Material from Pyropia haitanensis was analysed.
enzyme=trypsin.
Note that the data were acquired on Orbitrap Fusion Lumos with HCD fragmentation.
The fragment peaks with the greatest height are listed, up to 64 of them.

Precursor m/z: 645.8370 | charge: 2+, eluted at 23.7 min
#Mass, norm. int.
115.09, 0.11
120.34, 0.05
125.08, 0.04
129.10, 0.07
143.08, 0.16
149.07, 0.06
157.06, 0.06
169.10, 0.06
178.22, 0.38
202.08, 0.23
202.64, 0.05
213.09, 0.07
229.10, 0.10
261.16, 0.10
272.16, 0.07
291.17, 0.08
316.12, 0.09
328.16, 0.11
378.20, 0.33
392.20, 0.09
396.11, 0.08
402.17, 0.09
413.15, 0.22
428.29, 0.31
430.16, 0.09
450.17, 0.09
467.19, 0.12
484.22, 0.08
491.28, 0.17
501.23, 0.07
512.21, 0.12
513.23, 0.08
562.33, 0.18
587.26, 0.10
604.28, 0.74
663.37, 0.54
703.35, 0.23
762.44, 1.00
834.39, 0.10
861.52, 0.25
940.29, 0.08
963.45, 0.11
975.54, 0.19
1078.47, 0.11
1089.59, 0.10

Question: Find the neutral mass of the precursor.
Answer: M = (m/z − 1.00728) × 2 = 1289.659 Da.

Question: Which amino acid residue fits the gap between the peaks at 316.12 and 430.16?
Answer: A gap of 114.04 fits asparagine (N), residue mass 114.04.

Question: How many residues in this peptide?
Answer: Its length is 13 residues.

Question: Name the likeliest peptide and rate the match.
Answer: SNNNVVTALSSGK (confidence 0.99)

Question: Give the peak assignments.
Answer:
- y1-18, 129.10
- b2, 202.08
- internal NN, 229.10
- y3, 291.17
- b3, 316.12
- y4, 378.20
- b4-17, 413.15
- b4, 430.16
- y5, 491.28
- b5-17, 512.21
- y6, 562.33
- y7, 663.37
- y8, 762.44
- y9, 861.52
- y10, 975.54
- y11, 1089.59

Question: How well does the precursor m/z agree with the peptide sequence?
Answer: From the calculated m/z, 645.8360, an error of +1.5 ppm follows.

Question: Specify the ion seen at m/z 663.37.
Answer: The peak at m/z 663.37 is assigned to y7, which represents the last 7 residues (TALSSGK), charge 1+.

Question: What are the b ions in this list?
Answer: b2, b3 and b4.

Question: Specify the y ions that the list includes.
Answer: y3, y4, y5, y6, y7, y8, y9, y10 and y11.